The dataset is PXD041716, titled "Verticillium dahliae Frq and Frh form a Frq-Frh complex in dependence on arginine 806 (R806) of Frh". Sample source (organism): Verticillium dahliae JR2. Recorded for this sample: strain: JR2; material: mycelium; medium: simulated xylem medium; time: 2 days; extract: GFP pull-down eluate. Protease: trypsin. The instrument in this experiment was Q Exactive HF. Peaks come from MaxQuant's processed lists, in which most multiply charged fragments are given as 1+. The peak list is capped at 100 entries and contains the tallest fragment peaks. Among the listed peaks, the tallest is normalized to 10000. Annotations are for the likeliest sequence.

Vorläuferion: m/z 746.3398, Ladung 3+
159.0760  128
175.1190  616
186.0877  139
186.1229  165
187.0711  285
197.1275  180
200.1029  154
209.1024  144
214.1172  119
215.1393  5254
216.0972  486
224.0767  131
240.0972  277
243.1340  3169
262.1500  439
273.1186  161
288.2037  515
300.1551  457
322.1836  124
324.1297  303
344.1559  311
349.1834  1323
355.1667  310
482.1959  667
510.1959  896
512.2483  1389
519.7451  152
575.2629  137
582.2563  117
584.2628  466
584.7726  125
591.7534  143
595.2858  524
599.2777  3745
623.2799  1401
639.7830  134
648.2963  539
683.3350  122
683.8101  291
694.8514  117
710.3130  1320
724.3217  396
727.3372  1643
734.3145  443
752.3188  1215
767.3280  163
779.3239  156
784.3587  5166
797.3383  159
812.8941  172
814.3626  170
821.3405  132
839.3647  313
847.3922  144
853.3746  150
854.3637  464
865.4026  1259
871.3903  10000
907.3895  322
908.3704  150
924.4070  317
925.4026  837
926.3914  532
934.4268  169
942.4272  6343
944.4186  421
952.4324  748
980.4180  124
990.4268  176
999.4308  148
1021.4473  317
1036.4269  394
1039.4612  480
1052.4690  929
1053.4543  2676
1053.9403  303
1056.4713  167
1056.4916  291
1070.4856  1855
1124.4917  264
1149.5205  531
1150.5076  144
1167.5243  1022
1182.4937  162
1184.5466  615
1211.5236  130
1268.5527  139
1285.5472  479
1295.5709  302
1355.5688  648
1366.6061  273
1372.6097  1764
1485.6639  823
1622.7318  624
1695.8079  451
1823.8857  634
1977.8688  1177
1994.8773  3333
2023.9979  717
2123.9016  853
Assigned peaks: {"159.0760": "internal AS", "175.1190": "y1", "186.0877": "internal GQ", "187.0711": "internal EG", "200.1029": "internal QA", "209.1024": "internal AH", "215.1393": "a2", "216.0972": "internal SQ", "243.1340": "b2", "262.1500": "y2", "273.1186": "internal SGQ", "300.1551": "b3", "324.1297": "internal DAH", "344.1559": "internal SQQ", "349.1834": "y3", "355.1667": "y6-H2O^2", "512.2483": "y4", "575.2629": "b11-H2O^2", "582.2563": "y5-NH3", "584.2628": "b11^2", "599.2777": "y5", "639.7830": "b12-NH3^2", "648.2963": "b12^2", "683.8101": "b13^2", "710.3130": "y6-NH3", "724.3217": "a7", "727.3372": "y6", "734.3145": "b7-H2O", "752.3188": "b7", "767.3280": "y7-NH3", "784.3587": "y7", "847.3922": "y16^2", "853.3746": "y8-H2O", "854.3637": "y8-NH3", "865.4026": "b8", "871.3903": "y8", "924.4070": "y9-H2O", "925.4026": "y9-NH3", "934.4268": "b9-H2O", "942.4272": "y9", "952.4324": "b9", "1021.4473": "b10-H2O", "1039.4612": "b10", "1052.4690": "y10-H2O", "1053.4543": "y10-NH3", "1053.9403": "y20-NH3^2", "1070.4856": "y10", "1149.5205": "b11-H2O", "1150.5076": "b11-NH3", "1167.5243": "b11", "1268.5527": "y12-NH3", "1295.5709": "b12", "1355.5688": "y13-NH3", "1366.6061": "b13", "1372.6097": "y13", "1622.7318": "y15", "1977.8688": "y19-NH3", "1994.8773": "y19", "2123.9016": "y20"}
Top candidate: LEGEDAHLSSQQASGQSYSSR
ID confidence: 0.99
Modifications: none
Chemical formula: C90H141N29O38
Monoisotopic mass: 2235.9992 Da
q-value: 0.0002
Species: Homo sapiens
Neutral mass: 2235.998 Da
Specificity: one end was not made by the enzyme
Residues whose order the peaks leave open: E4-D5